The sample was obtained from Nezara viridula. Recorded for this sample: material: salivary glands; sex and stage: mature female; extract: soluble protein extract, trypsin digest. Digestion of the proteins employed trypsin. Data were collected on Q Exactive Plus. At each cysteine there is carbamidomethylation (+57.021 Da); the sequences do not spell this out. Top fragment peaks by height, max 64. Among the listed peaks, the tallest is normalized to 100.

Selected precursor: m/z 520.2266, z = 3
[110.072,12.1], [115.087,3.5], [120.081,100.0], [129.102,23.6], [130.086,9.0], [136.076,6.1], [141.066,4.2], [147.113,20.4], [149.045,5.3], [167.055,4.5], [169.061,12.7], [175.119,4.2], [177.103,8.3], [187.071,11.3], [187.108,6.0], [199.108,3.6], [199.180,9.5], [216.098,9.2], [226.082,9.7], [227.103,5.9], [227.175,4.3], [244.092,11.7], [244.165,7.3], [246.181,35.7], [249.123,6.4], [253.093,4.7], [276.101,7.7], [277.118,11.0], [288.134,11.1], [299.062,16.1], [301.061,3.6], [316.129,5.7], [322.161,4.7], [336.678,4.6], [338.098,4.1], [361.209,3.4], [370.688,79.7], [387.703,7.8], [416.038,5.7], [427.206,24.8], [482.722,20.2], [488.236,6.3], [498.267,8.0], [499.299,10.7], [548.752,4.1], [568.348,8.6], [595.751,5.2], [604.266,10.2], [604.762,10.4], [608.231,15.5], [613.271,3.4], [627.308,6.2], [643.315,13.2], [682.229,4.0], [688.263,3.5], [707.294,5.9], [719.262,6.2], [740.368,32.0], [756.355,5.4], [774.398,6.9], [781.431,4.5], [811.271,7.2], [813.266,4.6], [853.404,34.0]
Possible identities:
* EGFENEPEEHDVK: very strong
Mass error: -0.2 ppm; Backbone bonds with an ion: 10 of 12; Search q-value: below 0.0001; From protein: Uncharacterized protein (NEZAVI_LOCUS235, A0A9P0GWJ9); Residues: 183-195; Precursor neutral mass: 1557.658 Da; Order not fixed by the main ion series: E1-G2, N5-E6
Peak annotations:
[110.072,12.1] (immonium H), [115.087,3.5] (unknown), [120.081,100.0] (immonium F), [129.102,23.6] (y1-H2O+), [130.086,9.0] (y1-NH3+), [136.076,6.1] (unknown), [141.066,4.2] (unknown), [147.113,20.4] (y1+), [149.045,5.3] (unknown), [167.055,4.5] (unknown), [169.061,12.7] (b2-H2O+), [175.119,4.2] (unknown), [177.103,8.3] (unknown), [187.071,11.3] (b2+), [187.108,6.0] (unknown), [199.108,3.6] (internal EP-CO), [199.180,9.5] (unknown), [216.098,9.2] (internal EN-CO), [226.082,9.7] (internal EN-H2O), [227.103,5.9] (internal EP), [227.175,4.3] (unknown), [244.092,11.7] (internal EN), [244.165,7.3] (unknown), [246.181,35.7] (y2+), [249.123,6.4] (internal FE-CO), [253.093,4.7] (internal HD), [276.101,7.7] (unknown), [277.118,11.0] (internal FE), [288.134,11.1] (unknown), [299.062,16.1] (unknown), [301.061,3.6] (unknown), [316.129,5.7] (b3-H2O+), [322.161,4.7] (unknown), [336.678,4.6] (unknown), [338.098,4.1] (unknown), [361.209,3.4] (y3+), [370.688,79.7] (unknown), [387.703,7.8] (unknown), [416.038,5.7] (unknown), [427.206,24.8] (y7++), [482.722,20.2] (y8-H2O++), [488.236,6.3] (unknown), [498.267,8.0] (y4+), [499.299,10.7] (unknown), [548.752,4.1] (y9++), [568.348,8.6] (unknown), [595.751,5.2] (unknown), [604.266,10.2] (y10-H2O++), [604.762,10.4] (y10-NH3++), [608.231,15.5] (internal PEEHD), [613.271,3.4] (y10++), [627.308,6.2] (y5+), [643.315,13.2] (unknown), [682.229,4.0] (unknown), [688.263,3.5] (b6-H2O+), [707.294,5.9] (unknown), [719.262,6.2] (unknown), [740.368,32.0] (unknown), [756.355,5.4] (y6+), [774.398,6.9] (unknown), [781.431,4.5] (unknown), [811.271,7.2] (unknown), [813.266,4.6] (unknown), [853.404,34.0] (y7+)